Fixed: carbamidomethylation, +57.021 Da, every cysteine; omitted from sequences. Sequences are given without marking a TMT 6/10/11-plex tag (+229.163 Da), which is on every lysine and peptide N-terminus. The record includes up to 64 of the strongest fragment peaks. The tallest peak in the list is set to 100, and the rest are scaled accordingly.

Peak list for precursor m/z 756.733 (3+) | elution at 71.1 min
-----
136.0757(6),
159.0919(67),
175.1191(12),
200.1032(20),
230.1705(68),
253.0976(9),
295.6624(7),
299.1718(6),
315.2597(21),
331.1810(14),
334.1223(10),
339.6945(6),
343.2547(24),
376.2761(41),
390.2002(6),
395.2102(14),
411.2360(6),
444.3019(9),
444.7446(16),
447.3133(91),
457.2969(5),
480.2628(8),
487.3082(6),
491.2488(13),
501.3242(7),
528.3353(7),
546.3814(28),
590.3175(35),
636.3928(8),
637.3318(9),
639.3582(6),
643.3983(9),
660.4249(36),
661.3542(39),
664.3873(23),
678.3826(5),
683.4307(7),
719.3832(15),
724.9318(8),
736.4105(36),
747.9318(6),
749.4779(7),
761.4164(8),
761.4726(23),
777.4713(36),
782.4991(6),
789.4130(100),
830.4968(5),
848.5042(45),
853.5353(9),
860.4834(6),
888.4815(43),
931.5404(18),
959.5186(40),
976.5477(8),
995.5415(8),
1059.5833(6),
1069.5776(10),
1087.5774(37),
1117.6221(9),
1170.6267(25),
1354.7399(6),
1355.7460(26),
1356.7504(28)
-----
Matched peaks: y1 376.2761, y2 447.3133, y3 546.3814, y4 660.4249, y5 761.4726, y6 848.5042, y7 995.5415, b1 390.2002, b2 491.2488, b3 590.3175, b4 661.3542, b5 789.4130, b6 888.4815, b7 959.5186, b8 1087.5774, y4-17 643.3983, y6-18 830.4968, y7-64 931.5404, y8-64 1117.6221, a5 761.4164, a6 860.4834, a8 1059.5833, internal AQ 200.1032, internal VAQ 299.1718, internal WM(+15.99) 334.1223, W immonium 159.0919, cleaved tag 230.1705
Proposed sequence: CTVAQVAQWM(+15.99)STNVAK (high)
Modifications: oxidation on M10
Calculated mass: 2267.1808 Da
Matched intensity: 64%
Source protein: Dihydroorotase, multifunctional complex type (Synpcc7942_0488, Q31QZ9)
Precursor neutral mass: 2267.177 Da
Order not shown by the fragments: none
Likely co-fragmented peptide: ITGYLPPGGPGVR/2 at m/z 756.94, with y1 175.1191, b2 444.3019, b3 501.3242, y7 639.3582, b4 664.3873, y8 736.4105, b5 777.4713, y11 1069.5776, y12 1170.6267

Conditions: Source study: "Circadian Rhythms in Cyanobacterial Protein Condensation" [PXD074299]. Sampled organism(s): Synechococcus elongatus PCC 7942 = FACHB-805. Experimental condition: strain: PCC 7942; time: dusk; extract: insoluble pellet fraction. Proteins were cut into peptides with trypsin. Instrument and fragmentation method: Orbitrap Fusion Lumos, HCD.